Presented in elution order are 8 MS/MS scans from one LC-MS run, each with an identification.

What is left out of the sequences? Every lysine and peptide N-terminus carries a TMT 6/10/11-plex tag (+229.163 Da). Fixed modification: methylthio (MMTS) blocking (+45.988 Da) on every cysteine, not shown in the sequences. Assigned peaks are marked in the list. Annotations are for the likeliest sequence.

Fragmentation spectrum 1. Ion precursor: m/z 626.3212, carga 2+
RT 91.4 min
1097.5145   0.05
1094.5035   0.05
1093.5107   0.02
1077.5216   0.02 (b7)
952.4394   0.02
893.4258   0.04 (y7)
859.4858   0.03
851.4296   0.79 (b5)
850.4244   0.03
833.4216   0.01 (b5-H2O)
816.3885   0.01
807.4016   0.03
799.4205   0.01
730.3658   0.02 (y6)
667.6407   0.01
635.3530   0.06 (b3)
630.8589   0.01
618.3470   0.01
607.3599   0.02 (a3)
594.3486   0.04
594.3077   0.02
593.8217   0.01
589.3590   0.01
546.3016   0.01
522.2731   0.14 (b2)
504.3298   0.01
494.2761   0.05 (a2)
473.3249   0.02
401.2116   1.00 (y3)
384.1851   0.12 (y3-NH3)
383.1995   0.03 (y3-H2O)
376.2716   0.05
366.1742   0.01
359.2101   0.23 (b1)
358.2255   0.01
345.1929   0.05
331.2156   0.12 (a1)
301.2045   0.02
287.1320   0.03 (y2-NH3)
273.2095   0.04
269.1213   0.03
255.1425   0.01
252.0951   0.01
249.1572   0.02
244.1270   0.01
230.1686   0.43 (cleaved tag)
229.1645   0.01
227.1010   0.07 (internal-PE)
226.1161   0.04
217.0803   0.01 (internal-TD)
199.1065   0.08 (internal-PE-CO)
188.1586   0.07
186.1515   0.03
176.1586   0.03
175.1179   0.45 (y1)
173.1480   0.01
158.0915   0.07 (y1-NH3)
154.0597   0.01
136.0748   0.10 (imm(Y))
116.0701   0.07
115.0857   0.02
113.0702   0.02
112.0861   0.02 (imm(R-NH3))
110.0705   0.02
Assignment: EYITDPER (confidence 0.99)
Modifications: only the fixed ones | Calculated monoisotopic mass: 1250.6346 Da | Bonds covered: 5 of 7

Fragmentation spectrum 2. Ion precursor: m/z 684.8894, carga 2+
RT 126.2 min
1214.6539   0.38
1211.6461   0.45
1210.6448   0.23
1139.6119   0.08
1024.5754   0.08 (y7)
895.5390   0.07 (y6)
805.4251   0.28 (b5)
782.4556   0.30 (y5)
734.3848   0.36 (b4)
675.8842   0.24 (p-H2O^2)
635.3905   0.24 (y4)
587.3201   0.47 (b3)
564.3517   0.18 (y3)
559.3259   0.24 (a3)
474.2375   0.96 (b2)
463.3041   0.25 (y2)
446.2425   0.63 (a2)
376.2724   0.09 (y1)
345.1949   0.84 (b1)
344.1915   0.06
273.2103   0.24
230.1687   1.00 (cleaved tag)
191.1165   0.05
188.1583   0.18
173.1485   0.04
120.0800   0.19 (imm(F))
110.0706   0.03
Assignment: DEIFATSK (confidence 0.99)
Modifications: only the fixed ones | Calculated monoisotopic mass: 1367.7702 Da | Bonds covered: 7 of 7

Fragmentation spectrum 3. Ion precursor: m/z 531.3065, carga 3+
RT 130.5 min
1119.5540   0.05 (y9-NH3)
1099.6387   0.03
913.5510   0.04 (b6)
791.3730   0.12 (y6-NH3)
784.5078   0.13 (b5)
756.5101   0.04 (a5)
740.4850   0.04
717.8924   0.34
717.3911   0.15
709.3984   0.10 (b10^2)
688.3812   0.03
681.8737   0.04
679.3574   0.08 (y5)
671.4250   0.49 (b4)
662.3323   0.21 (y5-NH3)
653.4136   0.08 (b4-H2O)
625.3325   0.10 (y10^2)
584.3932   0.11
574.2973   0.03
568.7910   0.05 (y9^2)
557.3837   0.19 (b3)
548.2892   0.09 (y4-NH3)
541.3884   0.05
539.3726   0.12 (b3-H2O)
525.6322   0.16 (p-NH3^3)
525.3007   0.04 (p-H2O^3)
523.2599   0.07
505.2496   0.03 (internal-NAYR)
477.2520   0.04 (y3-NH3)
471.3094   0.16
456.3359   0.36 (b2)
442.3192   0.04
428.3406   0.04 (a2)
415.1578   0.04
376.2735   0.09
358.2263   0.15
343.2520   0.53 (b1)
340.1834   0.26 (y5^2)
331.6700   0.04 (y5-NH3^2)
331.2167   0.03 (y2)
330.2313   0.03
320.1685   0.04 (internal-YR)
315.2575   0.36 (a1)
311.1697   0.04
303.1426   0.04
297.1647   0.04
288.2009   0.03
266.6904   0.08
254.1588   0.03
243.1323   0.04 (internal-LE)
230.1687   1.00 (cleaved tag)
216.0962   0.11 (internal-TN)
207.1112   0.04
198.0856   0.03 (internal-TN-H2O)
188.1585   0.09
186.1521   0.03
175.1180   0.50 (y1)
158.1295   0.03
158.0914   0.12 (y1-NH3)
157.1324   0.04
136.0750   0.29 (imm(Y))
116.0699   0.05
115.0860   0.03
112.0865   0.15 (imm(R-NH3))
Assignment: IITNLENAYRR (confidence 0.99)
Modifications: only the fixed ones | Calculated monoisotopic mass: 1590.9045 Da | Bonds covered: 8 of 10

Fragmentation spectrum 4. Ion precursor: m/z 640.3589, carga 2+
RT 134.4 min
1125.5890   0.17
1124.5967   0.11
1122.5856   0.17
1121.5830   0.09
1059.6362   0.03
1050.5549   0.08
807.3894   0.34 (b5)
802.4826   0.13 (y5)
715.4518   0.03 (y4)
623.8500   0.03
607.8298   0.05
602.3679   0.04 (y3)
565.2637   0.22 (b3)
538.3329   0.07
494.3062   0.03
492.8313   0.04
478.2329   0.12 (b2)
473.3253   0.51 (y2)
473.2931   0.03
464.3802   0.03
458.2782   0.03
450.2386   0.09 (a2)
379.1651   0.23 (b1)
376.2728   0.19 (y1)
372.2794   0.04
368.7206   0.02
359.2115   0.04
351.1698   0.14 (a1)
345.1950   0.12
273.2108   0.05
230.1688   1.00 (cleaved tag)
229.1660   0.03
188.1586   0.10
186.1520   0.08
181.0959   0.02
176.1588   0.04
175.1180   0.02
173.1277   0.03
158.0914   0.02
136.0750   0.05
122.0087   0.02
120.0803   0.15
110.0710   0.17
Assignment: CVSLEPK (confidence 0.99)
Modifications: only the fixed ones | Calculated monoisotopic mass: 1278.7082 Da | Bonds covered: 6 of 6

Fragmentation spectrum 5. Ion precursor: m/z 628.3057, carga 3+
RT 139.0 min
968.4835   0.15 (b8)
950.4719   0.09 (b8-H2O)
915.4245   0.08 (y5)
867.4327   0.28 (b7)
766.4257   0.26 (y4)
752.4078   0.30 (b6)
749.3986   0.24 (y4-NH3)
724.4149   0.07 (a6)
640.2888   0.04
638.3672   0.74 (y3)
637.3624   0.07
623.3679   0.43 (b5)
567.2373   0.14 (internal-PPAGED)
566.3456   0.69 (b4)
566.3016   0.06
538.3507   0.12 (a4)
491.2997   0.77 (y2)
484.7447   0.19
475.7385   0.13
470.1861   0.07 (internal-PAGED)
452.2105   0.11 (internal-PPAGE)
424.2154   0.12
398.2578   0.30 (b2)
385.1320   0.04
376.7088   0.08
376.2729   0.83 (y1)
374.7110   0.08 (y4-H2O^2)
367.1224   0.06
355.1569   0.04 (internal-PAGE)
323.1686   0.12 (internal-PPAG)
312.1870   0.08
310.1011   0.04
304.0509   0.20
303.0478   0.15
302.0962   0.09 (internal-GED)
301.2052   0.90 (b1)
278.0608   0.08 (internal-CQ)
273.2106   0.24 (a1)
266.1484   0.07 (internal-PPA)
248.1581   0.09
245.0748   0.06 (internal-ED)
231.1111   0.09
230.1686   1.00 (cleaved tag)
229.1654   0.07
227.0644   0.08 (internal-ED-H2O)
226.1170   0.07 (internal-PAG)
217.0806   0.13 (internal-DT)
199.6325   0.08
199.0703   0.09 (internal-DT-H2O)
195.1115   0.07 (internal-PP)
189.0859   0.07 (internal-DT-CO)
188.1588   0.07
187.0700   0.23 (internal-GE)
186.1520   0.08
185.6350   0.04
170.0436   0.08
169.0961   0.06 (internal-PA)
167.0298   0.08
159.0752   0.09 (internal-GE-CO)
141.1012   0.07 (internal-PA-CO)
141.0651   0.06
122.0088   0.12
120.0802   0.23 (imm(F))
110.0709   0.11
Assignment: APPAGEDTCQFDK (confidence 0.99)
Modifications: only the fixed ones | Calculated monoisotopic mass: 1881.9007 Da | Bonds covered: 11 of 12 | Organism: Rattus norvegicus

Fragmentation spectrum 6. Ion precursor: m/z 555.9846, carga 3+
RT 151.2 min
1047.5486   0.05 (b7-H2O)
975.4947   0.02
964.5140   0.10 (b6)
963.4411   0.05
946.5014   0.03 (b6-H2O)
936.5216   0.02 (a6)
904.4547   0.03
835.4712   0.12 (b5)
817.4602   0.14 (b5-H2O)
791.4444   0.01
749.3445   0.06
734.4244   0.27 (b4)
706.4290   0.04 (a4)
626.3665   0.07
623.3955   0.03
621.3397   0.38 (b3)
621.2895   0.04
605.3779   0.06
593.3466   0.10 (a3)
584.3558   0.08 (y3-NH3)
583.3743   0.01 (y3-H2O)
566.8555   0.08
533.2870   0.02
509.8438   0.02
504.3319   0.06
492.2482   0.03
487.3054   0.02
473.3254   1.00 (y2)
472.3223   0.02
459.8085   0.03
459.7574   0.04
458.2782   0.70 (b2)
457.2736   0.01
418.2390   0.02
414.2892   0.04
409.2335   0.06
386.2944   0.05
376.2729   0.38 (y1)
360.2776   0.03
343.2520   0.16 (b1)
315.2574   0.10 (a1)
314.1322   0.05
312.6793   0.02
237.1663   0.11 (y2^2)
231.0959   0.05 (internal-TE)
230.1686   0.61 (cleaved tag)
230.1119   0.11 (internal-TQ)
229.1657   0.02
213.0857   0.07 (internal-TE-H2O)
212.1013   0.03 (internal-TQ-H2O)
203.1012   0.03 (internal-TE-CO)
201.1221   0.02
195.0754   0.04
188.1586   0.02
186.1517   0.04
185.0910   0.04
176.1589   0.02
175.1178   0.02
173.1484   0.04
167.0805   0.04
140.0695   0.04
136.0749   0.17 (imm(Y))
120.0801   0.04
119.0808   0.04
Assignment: LDYLTETQPK (confidence 0.99)
Modifications: only the fixed ones | Calculated monoisotopic mass: 1664.9391 Da | Bonds covered: 8 of 9

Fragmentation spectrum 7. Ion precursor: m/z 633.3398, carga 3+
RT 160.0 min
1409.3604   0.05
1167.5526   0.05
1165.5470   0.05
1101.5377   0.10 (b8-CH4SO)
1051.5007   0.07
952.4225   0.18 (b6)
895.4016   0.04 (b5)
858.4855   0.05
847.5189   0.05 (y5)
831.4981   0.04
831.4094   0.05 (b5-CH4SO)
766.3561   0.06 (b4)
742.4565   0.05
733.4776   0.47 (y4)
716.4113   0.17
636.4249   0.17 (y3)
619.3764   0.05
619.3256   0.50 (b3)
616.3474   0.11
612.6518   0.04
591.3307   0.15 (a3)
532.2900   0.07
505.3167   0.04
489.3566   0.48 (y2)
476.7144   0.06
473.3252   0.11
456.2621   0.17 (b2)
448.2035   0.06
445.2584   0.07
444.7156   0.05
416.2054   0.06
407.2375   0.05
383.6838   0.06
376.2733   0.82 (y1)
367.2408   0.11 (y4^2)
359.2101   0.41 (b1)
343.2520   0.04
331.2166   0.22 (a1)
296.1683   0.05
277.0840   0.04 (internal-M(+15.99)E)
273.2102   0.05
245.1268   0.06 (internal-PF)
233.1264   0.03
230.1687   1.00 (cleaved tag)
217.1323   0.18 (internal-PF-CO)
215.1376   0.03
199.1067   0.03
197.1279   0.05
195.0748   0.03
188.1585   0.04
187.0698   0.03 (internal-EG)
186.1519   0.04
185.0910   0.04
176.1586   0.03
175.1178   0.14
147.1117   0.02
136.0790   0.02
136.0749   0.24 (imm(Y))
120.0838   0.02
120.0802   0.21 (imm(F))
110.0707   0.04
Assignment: EPYM(+15.99)EGVNPFIK (confidence 0.99)
Modifications: oxidation on M4 | Calculated monoisotopic mass: 1897.0061 Da | Bonds covered: 11 of 11

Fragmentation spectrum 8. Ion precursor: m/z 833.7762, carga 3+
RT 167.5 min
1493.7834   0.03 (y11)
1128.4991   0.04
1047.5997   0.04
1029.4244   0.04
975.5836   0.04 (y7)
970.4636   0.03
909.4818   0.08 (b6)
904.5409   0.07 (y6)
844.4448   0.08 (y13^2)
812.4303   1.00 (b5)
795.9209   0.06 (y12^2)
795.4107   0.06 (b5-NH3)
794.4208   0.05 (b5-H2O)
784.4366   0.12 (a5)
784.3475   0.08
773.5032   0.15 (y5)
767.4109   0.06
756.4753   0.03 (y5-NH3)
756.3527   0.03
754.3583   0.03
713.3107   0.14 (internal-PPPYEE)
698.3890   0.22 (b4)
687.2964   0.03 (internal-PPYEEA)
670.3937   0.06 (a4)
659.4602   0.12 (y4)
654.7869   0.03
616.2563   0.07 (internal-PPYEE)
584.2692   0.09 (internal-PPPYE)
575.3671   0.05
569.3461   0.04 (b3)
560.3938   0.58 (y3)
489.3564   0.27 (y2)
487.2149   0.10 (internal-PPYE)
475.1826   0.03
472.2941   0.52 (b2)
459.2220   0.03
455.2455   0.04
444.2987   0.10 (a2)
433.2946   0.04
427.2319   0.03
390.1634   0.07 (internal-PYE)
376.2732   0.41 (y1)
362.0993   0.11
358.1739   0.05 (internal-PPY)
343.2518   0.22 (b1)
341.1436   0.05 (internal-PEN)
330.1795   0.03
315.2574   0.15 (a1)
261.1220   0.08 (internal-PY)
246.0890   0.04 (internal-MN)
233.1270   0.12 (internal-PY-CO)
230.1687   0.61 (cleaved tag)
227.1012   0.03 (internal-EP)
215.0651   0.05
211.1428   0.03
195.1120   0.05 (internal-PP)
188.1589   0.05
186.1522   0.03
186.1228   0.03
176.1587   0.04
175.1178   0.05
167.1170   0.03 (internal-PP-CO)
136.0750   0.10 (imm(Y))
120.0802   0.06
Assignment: LEPENPPPYEEAMNVALK (confidence 0.99)
Modifications: only the fixed ones | Calculated monoisotopic mass: 2498.3133 Da | Bonds covered: 14 of 17 | Organism: Rattus norvegicus

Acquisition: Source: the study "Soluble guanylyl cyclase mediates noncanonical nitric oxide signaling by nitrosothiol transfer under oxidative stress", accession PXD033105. Species listed for the study: Mus musculus and Rattus norvegicus. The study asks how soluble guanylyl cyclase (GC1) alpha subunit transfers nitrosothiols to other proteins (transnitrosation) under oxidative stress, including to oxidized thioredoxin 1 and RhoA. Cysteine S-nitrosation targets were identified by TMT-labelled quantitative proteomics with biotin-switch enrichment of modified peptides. The protease used was trypsin. Source instrument: Q Exactive HF.